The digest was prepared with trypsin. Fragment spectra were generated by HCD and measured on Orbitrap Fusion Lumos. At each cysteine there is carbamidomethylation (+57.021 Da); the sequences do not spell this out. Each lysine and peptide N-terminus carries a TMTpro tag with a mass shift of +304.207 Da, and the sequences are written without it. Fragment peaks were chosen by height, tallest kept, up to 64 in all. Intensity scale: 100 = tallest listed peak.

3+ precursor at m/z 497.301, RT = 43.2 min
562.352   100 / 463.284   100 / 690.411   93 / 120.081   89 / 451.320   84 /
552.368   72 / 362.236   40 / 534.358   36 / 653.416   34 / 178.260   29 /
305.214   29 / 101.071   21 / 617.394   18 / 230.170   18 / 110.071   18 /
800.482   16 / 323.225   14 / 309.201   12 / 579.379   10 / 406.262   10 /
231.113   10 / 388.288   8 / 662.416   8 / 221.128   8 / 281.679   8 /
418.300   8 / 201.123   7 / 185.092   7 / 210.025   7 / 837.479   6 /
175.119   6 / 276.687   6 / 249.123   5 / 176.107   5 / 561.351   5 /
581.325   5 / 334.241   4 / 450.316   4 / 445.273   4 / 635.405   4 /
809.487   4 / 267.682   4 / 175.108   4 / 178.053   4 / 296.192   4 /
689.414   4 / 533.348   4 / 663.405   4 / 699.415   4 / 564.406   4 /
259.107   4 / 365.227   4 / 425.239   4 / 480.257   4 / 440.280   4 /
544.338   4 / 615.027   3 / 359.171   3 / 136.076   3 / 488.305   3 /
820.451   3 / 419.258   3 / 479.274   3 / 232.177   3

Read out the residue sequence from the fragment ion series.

A precursor at m/z 497.301 with charge 3+ means a neutral mass of 1488.881 Da.

y ions read from the C-terminal end; the starting point is water plus a proton (19.018):
y1 451.320: +432.302 = K(+304.21)
y2 552.368: +101.048 = T
y3 653.416: +101.048 = T
y4 800.482: +147.066 = F
Last y ion to whole peptide (MH+): 689.41 = residues not identified by this step

From a start of one proton (1.007), the b ions read from the N-terminal end:
b1 406.262: +405.255 = T with the terminal +304.21
b2 463.284: +57.022 = G
b3 562.352: +99.068 = V
b4 690.411: +128.059 = Q
b5 837.479: +147.068 = F
Between the last b ion and the whole peptide (MH+ - H2O): 634.40 = residues not identified by this step

Calculated mass 1488.880 Da; matched peptide TGVQFTTK.

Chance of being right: 99%
Matched peaks: 562.352: b3, 463.284: b2, 690.411: b4, 120.081: imm. F, 451.320: y1, 552.368: y2, 534.358: a3, 653.416: y3, 305.214: intact tag, 101.071: imm. Q, 800.482: y4, 406.262: b1, 231.113: internal FT-H2O, 662.416: a4, 221.128: internal FT-CO, 837.479: b5, 276.687: y2(2+), 249.123: internal FT, 445.273: b2-H2O, 635.405: y3-H2O, 809.487: a5, 267.682: y2-H2O(2+), 544.338: b3-H2O, 820.451: b5-NH3